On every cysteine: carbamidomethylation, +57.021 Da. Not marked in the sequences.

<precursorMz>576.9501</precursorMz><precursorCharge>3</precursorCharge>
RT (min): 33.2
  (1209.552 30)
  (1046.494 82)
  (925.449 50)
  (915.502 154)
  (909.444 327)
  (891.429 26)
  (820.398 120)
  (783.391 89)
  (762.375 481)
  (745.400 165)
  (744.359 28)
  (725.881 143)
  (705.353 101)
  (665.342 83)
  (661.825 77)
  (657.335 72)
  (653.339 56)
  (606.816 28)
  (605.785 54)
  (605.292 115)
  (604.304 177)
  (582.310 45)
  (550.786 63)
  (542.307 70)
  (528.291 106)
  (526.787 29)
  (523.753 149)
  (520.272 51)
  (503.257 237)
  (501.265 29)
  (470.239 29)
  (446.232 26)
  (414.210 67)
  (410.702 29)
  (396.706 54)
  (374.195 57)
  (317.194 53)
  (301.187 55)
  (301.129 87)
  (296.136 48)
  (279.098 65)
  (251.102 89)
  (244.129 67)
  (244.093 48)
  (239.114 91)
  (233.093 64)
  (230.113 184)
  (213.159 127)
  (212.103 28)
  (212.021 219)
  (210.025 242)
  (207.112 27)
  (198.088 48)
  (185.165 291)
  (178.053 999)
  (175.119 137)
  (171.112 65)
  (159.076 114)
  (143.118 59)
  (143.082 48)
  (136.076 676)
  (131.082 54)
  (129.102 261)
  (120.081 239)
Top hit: YDKLYHFGTTGEAAR, confident
Modifications: none; Calculated mass: 1727.8267 Da; Error: +1.0 ppm; Explained intensity: 51%; Cleavages seen: 13 of 14; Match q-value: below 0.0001; From protein: Peptidase (RAM_47415, A0A9R0P7U6); Residues: 286-300; Organism: Amycolatopsis mediterranei; Stretches of unproven order: none
Labelled peaks:
  120.081 imm F
  131.082 int. GT-CO
  136.076 imm Y
  143.082 int. AA
  159.076 int. GT
  175.119 y_1
  244.129 int. DK
  251.102 a_2
  279.098 b_2
  301.129 int. YH
  317.194 y_3
  410.702 b_6++
  414.210 int. LYH
  446.232 y_4
  503.257 y_5
  520.272 b_4
  523.753 y_10++
  542.307 int. KLYH
  604.304 y_6
  605.292 y_11++
  661.825 y_12++
  705.353 y_7
  725.881 y_13++
  744.359 y_8-H2O
  762.375 y_8
  783.391 y_14++
  820.398 b_6
  891.429 y_9-H2O
  909.444 y_9
  1046.494 y_10
  1209.552 y_11

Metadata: Species: Amycolatopsis mediterranei S699. Proteolysis was carried out with trypsin. The instrument in this experiment was Q Exactive.